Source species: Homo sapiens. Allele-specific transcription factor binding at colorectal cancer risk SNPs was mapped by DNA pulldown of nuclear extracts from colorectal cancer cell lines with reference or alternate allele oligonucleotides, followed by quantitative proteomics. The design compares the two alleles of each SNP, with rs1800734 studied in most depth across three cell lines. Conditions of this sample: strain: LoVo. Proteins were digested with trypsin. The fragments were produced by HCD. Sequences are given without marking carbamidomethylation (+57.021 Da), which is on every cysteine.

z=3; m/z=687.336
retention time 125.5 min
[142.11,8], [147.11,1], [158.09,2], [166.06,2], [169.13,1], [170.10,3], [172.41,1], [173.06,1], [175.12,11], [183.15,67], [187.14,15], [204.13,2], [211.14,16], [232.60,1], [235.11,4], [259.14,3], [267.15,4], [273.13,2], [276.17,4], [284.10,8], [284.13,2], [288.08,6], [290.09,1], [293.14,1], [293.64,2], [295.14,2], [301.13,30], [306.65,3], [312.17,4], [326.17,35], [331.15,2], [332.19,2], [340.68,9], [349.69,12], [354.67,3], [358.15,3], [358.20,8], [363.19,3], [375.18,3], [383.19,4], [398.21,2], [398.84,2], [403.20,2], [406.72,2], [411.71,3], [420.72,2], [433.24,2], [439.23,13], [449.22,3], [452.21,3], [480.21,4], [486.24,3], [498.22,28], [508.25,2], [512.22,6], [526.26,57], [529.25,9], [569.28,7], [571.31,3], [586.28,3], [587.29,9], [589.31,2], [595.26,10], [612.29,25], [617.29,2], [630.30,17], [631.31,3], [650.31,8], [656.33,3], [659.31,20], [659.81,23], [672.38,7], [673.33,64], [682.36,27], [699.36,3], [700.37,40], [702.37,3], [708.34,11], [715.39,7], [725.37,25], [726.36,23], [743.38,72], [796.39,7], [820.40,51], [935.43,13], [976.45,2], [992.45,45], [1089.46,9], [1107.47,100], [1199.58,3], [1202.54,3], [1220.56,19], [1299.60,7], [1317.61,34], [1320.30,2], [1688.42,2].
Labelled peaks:
158.09 y1-17
173.06 int(DG)
175.12 y1
183.15 int(IP-28)
211.14 int(IP)
235.11 int(FS)
259.14 y2-17
273.13 a2
276.17 y2
288.08 int(DGD)
301.13 b2
306.65 b5-18^2
326.17 int(PID)
358.15 b3
363.19 b6-18^2
383.19 int(PIDG)
411.71 b7-18^2
420.72 b7^2
439.23 y3
498.22 int(PIDGD)
508.25 y4-18
512.22 b4-17
526.26 y4
529.25 b4
612.29 b5-18
630.30 b5
650.31 y11-18^2
659.31 y11^2
659.81 y11^2+i
673.33 y5
715.39 a6
725.37 b6-18
726.36 b6-17
743.38 b6
820.40 y6
935.43 y7
992.45 y8
1089.46 y9-18
1107.47 y9
1202.54 y10-18
1220.56 y10
1299.60 y11-18
1317.61 y11
Candidate sequences:
1. YHGK[Carbamyl]TIPIDGDFFSYTR (strong, 95%)
Formula: C95H134N24O28
Calculated monoisotopic mass: 2058.9799 Da
Share of listed intensity explained: 76%
Bonds covered: 15 of 16
Source protein: Aldehyde dehydrogenase, mitochondrial (ALDH2, P05091)
Location: 156-172
Protein's organism: Homo sapiens
Order not shown by the fragments: Y1-H2